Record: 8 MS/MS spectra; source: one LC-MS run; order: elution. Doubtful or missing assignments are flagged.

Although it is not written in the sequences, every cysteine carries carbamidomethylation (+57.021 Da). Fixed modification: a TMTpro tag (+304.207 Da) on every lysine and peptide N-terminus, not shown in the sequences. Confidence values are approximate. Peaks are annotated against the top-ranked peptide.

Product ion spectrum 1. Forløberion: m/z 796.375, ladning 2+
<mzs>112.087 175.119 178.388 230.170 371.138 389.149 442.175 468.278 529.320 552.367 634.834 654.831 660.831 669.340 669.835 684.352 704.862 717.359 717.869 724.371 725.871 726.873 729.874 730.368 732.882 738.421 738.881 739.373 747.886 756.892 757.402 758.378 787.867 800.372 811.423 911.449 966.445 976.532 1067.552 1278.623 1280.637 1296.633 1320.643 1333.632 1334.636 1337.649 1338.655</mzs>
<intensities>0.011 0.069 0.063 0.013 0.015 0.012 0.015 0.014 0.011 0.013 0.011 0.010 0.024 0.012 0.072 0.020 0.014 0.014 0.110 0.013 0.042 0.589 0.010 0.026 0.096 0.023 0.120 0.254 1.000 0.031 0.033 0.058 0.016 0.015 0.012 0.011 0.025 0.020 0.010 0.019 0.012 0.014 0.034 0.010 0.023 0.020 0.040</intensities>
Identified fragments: y1 +R at 175.119, b1 +Y at 468.278, b3 +SE at 684.352, parent-17^2 at 787.867, Imm-R-17 at 112.087
Candidate: YSEPERPSS(ph)R, toss-up; or YSEPERPS(ph)SR, toss-up; or YS(ph)EPERPSSR, long shot
Taxon: Mus musculus

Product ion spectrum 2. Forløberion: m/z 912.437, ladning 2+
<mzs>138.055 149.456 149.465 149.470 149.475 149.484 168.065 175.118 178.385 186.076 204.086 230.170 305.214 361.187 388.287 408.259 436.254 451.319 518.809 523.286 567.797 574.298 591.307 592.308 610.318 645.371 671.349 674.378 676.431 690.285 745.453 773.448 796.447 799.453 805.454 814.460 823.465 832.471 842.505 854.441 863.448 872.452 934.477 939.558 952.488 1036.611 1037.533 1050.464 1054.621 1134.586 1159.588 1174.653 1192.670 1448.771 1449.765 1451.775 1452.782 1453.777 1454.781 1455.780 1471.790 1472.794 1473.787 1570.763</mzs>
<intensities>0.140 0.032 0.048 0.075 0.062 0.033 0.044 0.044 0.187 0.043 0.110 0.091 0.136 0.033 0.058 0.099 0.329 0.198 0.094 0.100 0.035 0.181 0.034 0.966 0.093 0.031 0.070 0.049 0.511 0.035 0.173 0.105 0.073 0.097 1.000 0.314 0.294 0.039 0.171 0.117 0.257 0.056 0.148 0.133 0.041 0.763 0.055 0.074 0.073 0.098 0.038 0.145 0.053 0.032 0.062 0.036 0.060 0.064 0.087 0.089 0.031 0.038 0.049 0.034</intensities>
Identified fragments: y1 +K at 451.319, y3 +PQ at 676.431, y6 +PPS(ph) at 1037.533, y7 +P at 1134.586, y7^2 at 567.797, b1 +M at 436.254, b2 +S at 523.286, b3 +S(ph) at 690.285, y4-98 at 745.453, y5-98 at 842.505, y6-98 at 939.558, y7-98 at 1036.611, y7-98^2 at 518.809, b3-98 at 592.308, b7-98 at 1050.464, a1 at 408.259, parent-98^2 at 863.448, cleaved tag at 305.214
Candidate: MSS(ph)PPPS(ph)PQK, near certain
Explained intensity: 48%
Taxon: Mus musculus

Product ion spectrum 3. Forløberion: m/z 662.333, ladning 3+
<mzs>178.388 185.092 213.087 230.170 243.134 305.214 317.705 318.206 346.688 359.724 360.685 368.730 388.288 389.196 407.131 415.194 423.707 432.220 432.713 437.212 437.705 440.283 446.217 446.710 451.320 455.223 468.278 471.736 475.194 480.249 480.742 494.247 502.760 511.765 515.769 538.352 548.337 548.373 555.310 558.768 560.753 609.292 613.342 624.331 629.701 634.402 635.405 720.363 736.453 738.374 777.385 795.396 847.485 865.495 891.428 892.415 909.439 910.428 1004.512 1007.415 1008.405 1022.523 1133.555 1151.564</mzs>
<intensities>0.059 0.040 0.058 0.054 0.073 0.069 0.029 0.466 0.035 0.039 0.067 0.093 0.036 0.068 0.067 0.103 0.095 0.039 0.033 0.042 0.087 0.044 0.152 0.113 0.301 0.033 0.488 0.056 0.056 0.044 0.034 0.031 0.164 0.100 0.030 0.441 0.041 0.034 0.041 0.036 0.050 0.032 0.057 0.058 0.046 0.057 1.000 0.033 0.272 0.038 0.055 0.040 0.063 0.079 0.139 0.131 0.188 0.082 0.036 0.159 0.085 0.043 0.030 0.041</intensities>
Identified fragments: y1 +K at 451.320, y2 +S at 538.352, y3 +P at 635.405, y3^2 at 318.206, y4 +T at 736.453, y4^2 at 368.730, y5 +E at 865.495, b1 +Y at 468.278, b2 +S at 555.310, b6 at 1007.415, y4-18^2 at 359.724, y5-18 at 847.485, b3-98 at 624.331, b4-98 at 738.374, b5-98 at 795.396, b6-98 at 909.439, b7-98 at 1022.523, b8-98 at 1151.564, a1 at 440.283, int(PS) at 185.092, int(LE) at 243.134, cleaved tag at 305.214, b6-98 isotope at 910.428, b6 isotope at 1008.405
Candidate: YSS(ph)NGNLETPSK, near certain
Explained intensity: 63%
Taxon: Mus musculus

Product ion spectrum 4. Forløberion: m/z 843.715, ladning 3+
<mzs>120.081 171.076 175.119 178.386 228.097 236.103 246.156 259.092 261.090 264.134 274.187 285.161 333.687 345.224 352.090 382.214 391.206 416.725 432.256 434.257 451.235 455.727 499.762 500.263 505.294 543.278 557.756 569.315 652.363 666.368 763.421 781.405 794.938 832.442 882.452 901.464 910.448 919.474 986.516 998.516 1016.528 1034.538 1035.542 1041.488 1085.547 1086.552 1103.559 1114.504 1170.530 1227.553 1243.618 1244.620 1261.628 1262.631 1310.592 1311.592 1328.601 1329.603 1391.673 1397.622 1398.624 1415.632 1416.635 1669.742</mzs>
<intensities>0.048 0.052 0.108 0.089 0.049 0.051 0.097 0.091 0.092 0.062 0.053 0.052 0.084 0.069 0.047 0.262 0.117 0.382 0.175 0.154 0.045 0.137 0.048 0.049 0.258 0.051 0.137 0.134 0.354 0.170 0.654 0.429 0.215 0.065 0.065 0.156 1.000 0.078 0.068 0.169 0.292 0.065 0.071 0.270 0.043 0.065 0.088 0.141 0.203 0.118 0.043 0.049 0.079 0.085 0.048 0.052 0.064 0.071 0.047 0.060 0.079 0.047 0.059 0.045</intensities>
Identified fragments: y1 +R at 175.119, y2 +A at 246.156, y3 +V at 345.224, y4 +S at 432.256, y5 +H at 569.315, y5^2 at 285.161, y6 +P at 666.368, y6^2 at 333.687, y7 +P at 763.421, y7^2 at 382.214, y10 +PSS(ph) at 1114.504, y10^2 at 557.756, b1 +E at 434.257, b2 +A at 505.294, b3 +F at 652.363, b4 +E at 781.405, b5 +E at 910.448, b6 +M at 1041.488, b7 +E at 1170.530, b8 +G at 1227.553, b9 +T at 1328.601, b10 +S at 1415.632, y8-98 at 832.442, y8-98^2 at 416.725, y9-98 at 919.474, y10-98 at 1016.528, y11-98 at 1103.559, y13-98 at 1261.628, b9-18 at 1310.592, b10-18 at 1397.622, a5 at 882.452, int(EE) at 259.092, int(EM) at 261.090, int(PSS(ph)) at 352.090, Imm-F at 120.081, y13-98 isotope at 1262.631, b9-18 isotope at 1311.592, b9 isotope at 1329.603, b10-18 isotope at 1398.624, b10 isotope at 1416.635
Candidate: EAFEEMEGTSPSS(ph)PPHSVAR, near certain
Explained intensity: 79%
Taxon: Mus musculus

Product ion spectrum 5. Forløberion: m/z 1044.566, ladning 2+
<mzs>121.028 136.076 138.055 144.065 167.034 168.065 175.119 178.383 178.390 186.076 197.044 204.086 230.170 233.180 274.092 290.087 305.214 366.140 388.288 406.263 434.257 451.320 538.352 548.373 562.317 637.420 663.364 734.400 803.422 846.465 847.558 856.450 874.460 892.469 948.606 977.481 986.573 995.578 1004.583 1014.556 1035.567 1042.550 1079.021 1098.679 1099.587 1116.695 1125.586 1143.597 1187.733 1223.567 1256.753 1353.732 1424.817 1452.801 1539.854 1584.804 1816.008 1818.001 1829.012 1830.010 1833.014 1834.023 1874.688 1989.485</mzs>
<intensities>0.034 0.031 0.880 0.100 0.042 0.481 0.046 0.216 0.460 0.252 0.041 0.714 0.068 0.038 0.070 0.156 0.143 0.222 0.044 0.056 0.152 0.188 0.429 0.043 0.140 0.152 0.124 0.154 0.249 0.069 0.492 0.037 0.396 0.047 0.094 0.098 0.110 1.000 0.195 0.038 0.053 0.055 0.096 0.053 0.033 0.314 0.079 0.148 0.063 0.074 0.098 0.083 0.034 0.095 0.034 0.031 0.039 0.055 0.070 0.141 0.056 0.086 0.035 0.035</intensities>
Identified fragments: y1 +K at 451.320, y2 +S at 538.352, y3 +V at 637.420, y5 +PL at 847.558, y6 +T at 948.606, y8 +PA at 1116.695, y9 +A at 1187.733, b1 +E at 434.257, b2 +Q at 562.317, b3 +T at 663.364, b4 +A at 734.400, y8-18 at 1098.679, y10-98 at 1256.753, b5-98 at 803.422, b6-98 at 874.460, b8-98 at 1042.550, b9-98 at 1143.597, b9-18 at 1223.567, b11-98 at 1353.732, b12-98 at 1452.801, a1 at 406.263, parent-98^2 at 995.578, parent-18^2 at 1035.567, cleaved tag at 305.214
Candidate: EQTAS(ph)APATPLVSK, near certain
Explained intensity: 47%
Taxon: Mus musculus

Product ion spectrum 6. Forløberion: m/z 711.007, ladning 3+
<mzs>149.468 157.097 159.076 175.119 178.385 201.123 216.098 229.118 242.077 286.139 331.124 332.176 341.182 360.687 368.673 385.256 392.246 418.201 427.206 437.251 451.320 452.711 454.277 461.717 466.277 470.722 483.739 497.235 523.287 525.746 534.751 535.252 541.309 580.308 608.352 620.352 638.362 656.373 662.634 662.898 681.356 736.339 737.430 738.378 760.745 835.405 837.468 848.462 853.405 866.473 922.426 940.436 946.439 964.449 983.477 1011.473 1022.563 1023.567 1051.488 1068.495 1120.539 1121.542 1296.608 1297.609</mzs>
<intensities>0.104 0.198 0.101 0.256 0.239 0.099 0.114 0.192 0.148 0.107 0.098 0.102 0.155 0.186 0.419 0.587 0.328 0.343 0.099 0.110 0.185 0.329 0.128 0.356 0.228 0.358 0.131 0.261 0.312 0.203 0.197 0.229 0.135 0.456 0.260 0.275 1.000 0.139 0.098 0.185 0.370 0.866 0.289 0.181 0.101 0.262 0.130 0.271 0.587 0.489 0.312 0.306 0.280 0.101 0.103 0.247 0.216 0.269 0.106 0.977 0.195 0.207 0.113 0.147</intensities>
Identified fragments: y1 +R at 175.119, y3 +PL at 385.256, y6 +PSS(ph) at 736.339, y6^2 at 368.673, y7 +V at 835.405, y8 +E at 964.449, y10 +GV at 1120.539, b1 +S at 392.246, b2 +M at 523.287, b3 +G at 580.308, b4 +T at 681.356, b5 +G at 738.378, b6 +D at 853.405, b7 +S at 940.436, b8 +A at 1011.473, b9 +G at 1068.495, b11 +VE at 1296.608, y4-98 at 454.277, y5-98 at 541.309, y6-98 at 638.362, y7-98 at 737.430, y8-98 at 866.473, y8-18 at 946.439, y10-98 at 1022.563, b7-18 at 922.426, a8 at 983.477, int(GV) at 157.097, int(GT) at 159.076, int(VE-28) at 201.123, int(GTG) at 216.098, int(VE) at 229.118, int(GVE) at 286.139, int(GTGD) at 331.124, y10-98 isotope at 1023.567, y10 isotope at 1121.542, b11 isotope at 1297.609
Candidate: SMGTGDSAGVEVPSS(ph)PLR, very likely
Explained intensity: 67%
Taxon: Mus musculus

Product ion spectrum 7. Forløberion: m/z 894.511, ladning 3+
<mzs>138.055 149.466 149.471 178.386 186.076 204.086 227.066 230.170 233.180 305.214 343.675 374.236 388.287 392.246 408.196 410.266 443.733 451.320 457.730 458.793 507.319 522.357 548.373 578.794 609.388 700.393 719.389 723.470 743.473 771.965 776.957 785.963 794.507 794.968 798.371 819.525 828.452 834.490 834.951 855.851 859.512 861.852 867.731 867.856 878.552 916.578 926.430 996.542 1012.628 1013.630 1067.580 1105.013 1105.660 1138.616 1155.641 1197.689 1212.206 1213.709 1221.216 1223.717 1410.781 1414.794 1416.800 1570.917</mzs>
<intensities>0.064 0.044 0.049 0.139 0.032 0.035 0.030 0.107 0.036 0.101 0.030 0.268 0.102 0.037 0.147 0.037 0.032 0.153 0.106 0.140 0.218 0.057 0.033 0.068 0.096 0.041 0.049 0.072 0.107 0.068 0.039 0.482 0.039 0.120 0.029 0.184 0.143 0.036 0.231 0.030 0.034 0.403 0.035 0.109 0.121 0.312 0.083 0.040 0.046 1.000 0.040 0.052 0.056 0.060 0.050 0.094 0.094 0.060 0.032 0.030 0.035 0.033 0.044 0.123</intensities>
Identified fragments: y1 +K at 451.320, y2 +A at 522.357, y3 +S at 609.388, y5 +PL at 819.525, y5^2 at 410.266, y6 +P at 916.578, y6^2 at 458.793, y7 +P at 1013.630, y7^2 at 507.319, y8^2 +K at 723.470, y10^2 +AA at 794.507, y12^2 +PA at 878.552, y17^2 at 1105.660, b5 at 798.371, b6 +Q at 926.430, b11^2 at 834.951, b5-98 at 700.393, b6-98 at 828.452, b8-98 at 996.542, b9-98 at 1067.580, b10-98 at 1138.616, b11-98 at 1570.917, b11-98^2 at 785.963, b12-98^2 at 834.490, parent-98^3 at 861.852, int(PAAAK) at 743.473, cleaved tag at 305.214
Candidate: S(ph)PTGAQPAAAKPPPLSAK, very likely; or SPT(ph)GAQPAAAKPPPLSAK, long shot
Explained intensity: 65%
Taxon: Mus musculus

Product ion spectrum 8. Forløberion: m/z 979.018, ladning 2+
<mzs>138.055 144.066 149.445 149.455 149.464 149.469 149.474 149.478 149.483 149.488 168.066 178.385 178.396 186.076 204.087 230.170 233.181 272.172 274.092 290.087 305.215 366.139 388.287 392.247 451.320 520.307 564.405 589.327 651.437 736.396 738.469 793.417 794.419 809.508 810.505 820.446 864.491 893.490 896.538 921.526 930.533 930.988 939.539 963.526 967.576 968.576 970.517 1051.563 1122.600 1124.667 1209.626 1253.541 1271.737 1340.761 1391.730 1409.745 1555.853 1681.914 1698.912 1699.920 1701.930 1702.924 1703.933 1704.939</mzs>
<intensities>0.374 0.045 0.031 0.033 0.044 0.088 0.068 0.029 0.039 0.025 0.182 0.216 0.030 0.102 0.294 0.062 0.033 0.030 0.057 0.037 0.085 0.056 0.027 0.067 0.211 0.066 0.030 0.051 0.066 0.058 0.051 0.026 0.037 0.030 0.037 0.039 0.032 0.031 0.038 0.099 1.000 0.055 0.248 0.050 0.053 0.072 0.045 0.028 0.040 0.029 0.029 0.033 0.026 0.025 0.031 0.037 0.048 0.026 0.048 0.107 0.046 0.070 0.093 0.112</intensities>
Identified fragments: y1 +K at 451.320, y2 +I at 564.405, y3 +S at 651.437, y4 +S at 738.469, y5 +A at 809.508, y6 +S at 896.538, y7 +A at 967.576, b1 +S at 392.247, b2 +Q at 520.307, b3-98 at 589.327, b4-98 at 736.396, b5-98 at 793.417, b7-98 at 963.526, cleaved tag at 305.215
Candidate: SQS(ph)FGVASASSIK, near certain
Explained intensity: 17%
Taxon: Mus musculus

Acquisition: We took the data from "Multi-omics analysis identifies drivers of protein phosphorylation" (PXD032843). The sample derives from Mus musculus. Sample details: strain: Collaborative Cross strains (mixed in multiplex); material: kidney; treatment: fasted 6 hours; extract: Fe-NTA phosphopeptide enrichment; multiplexed samples: male and female mice of 58 Collaborative Cross strains plus pooled reference. Cleavage enzyme: trypsin. Fragmentation: HCD.